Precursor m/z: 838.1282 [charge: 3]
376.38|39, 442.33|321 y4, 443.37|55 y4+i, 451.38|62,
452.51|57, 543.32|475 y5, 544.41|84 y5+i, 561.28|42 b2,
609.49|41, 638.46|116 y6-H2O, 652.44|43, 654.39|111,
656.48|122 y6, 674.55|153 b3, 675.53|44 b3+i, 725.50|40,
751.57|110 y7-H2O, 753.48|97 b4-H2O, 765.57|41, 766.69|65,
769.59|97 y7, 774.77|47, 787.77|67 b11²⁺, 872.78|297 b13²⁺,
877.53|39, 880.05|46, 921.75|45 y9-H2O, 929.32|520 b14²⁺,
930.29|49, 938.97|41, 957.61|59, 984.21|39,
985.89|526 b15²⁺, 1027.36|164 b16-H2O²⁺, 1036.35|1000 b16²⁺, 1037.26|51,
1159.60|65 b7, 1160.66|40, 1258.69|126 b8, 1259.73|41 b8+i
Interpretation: (+304.21)-QQLPDC(+57.02)IVGEEGLILTPLGR (confidence 90%)
Modifications: an iTRAQ 8-plex tag on the N-terminus and carbamidomethylation on C6 | Formula: C103[13C]7H186N29[15N]O34S | Monoisotopic mass: 2511.3674 Da | Explained intensity: 83% | Backbone bonds with an ion: 9 of 19 | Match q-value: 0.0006 | Precursor neutral mass: 2511.363 Da | Residues the ladder does not order: Q1-Q2, P4-I7, G9-E11, G12-L13, P17-R20

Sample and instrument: The sample was taken from Rattus rattus. Conditions of this sample: material: INS-1E insulinoma cells; strain: INS-1E. The sample was digested using trypsin. Instrument used: LTQ Orbitrap Velos. Fragmentation used: CID. MS2 resolution: low (0.5 m/z tolerance).